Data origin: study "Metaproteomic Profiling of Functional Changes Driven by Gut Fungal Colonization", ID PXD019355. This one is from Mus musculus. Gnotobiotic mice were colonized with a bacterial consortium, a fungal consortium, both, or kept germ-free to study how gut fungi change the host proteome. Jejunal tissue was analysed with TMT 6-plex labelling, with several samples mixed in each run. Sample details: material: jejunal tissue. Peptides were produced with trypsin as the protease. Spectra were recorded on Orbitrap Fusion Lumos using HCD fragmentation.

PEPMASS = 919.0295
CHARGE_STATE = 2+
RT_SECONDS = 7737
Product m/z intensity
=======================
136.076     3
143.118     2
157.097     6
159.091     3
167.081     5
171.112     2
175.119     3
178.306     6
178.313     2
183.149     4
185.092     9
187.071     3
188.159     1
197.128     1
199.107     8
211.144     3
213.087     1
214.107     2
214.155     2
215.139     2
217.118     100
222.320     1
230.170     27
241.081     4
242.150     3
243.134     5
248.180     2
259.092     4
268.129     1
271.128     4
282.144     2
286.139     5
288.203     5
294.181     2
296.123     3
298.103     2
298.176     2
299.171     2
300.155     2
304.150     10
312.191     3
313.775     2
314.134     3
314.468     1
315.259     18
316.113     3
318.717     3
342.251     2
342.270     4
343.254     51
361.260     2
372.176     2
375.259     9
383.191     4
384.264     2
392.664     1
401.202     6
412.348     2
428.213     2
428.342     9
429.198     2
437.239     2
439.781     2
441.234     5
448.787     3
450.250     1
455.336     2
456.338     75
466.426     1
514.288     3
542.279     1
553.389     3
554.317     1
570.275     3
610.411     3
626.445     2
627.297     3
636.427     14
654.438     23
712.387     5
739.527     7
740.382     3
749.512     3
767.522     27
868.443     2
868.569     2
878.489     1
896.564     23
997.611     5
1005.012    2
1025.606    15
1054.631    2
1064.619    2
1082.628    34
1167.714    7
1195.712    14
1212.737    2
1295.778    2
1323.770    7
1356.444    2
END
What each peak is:
* 217.12 = y(2)
* 304.15 = y(3)
* 401.20 = y(4)
* 514.29 = y(5)
* 343.25 = b(1)
* 456.34 = b(2)
* 553.39 = b(3)
* 654.44 = b(4)
* 767.52 = b(5)
* 896.56 = b(6)
* 1025.61 = b(7)
* 1082.63 = b(8)
* 1195.71 = b(9)
* 1323.77 = b(10)
* 199.11 = y(2)-H2O
* 286.14 = y(3)-H2O
* 383.19 = y(4)-H2O
* 636.43 = b(4)-H2O
* 749.51 = b(5)-H2O
* 1064.62 = b(8)-H2O
* 315.26 = a(1)
* 428.34 = a(2)
* 626.45 = a(4)
* 739.53 = a(5)
* 868.57 = a(6)
* 997.61 = a(7)
* 1054.63 = a(8)
* 1167.71 = a(9)
* 1295.78 = a(10)
* 143.12 = GL-CO internal
* 157.10 = PS-CO internal
* 167.08 = PS-H2O internal
* 171.11 = GL internal
* 183.15 = IP-CO internal
* 185.09 = PS internal
* 187.07 = EG internal
* 197.13 = TL-H2O internal
* 211.14 = IP internal
* 214.16 = LQ-CO internal
* 215.14 = TL internal
* 241.08 = EE-H2O internal
* 242.15 = LQ internal
* 243.13 = LE internal
* 259.09 = EE internal
* 282.14 = PSP internal
* 294.18 = IPT-H2O internal
* 298.10 = EEG-H2O internal
* 298.18 = LPS internal
* 299.17 = GLQ internal
* 300.16 = EGL internal
* 312.19 = IPT internal
* 316.11 = EEG internal
* 372.18 = LEE internal
* 428.21 = EGLQ internal
* 429.20 = LEEG internal
* 441.23 = PTLE internal
* 570.28 = PTLEE internal
* 627.30 = PTLEEG internal
* 230.17 = cleaved tag
Hits:
1. (+229.16)-IIPTLEEGLQLPSPT, 0.99
Backbone bonds with an ion: 13 of 14; Source protein: Heterogeneous nuclear ribonucleoprotein K (Hnrnpk, P61979); Location: 104-118; Taxon: Mus musculus; Observed mass: 1836.044 Da; Order not shown by the fragments: P14-T15